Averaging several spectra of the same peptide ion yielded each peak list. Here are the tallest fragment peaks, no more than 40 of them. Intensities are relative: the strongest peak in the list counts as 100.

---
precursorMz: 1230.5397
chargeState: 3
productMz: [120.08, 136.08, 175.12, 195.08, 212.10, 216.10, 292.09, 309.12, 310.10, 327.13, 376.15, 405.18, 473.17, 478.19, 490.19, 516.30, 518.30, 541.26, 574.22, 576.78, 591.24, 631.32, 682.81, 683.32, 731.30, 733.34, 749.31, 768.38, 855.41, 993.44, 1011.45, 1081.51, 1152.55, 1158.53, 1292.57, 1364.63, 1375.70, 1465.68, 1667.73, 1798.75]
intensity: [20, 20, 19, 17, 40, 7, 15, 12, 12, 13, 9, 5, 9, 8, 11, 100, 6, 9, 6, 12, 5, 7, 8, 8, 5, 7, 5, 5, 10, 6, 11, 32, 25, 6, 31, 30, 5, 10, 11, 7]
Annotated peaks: 175.12 y1+ +R; 516.30 y4+ +PLM; 631.32 y5+ +D; 768.38 y6+ +H; 855.41 y7+ +S; 1081.51 y9+ +PE; 541.26 y9++; 1152.55 y10+ +A; 576.78 y10++; 1364.63 y12+ +PD; 682.81 y12++; 1465.68 y13+ +T; 733.34 y13++; 1667.73 y15+ +SD; 212.10 b2+ +NP; 327.13 b3+ +D; 490.19 b4+ +Y; 591.24 b5+ +T; 749.31 b7+ +GT; 1011.45 b9+ +YV; 195.08 b2-NH3+; 309.12 b3-H2O+; 310.10 b3-NH3+; 473.17 b4-NH3+; 574.22 b5-NH3+; 731.30 b7-H2O+; 993.44 b9-H2O+; 376.15 int(PDY); 405.18 int(DFAA); 120.08 F immonium; 136.08 Y immonium; 683.32 y12++ M+1
Call: NPDYTGTYVFTN(deam)DFAALMSDTPDAPESHDPLMR (99%)
Monoisotopic mass: 3688.5974 Da | Backbone bonds with an ion: 16 of 32 | Source protein: Galactose-1-phosphate uridylyltransferase (galT, P09148) | Organism: Escherichia coli

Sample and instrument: Origin (species): Escherichia coli. The peptide ions were fragmented by HCD.